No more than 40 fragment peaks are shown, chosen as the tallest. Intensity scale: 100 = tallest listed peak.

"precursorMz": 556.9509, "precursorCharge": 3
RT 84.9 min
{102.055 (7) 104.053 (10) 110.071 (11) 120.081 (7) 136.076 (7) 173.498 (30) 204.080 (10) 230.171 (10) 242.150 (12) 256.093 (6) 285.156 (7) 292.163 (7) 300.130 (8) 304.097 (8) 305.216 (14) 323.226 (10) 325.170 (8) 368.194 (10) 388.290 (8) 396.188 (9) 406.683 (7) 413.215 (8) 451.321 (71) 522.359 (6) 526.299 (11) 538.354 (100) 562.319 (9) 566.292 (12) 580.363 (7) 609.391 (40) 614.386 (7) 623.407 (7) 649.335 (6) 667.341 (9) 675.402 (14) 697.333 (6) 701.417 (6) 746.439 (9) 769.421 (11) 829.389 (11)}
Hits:
#1 LQGNIGMDAC[Carbamidomethyl]ASK[TMTpro]: 99%
Chemical formula: C62[13C]7H118N18[15N]2O23S2
Calculated monoisotopic mass: 1667.8296 Da
Backbone bonds with an ion: 8 of 12
Organism: Mus musculus
Measured neutral mass: 1667.831 Da
Ions assigned: 538.354 = y2, 451.321 = y1, 609.391 = y3, 305.216 = cleaved tag, 242.150 = b2, 566.292 = b6-NH3, 526.299 = b5, 769.421 = y4, 829.389 = b8, 104.053 = M immonium, 396.188 = b4-NH3, 413.215 = b4, 304.097 = int(GMD), 300.130 = int(QGN), 285.156 = int(GNI), 697.333 = b7-NH3

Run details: Origin (species): Mus musculus. Enzymatic digestion was performed using trypsin. Which instrument and fragmentation? Orbitrap Fusion and HCD.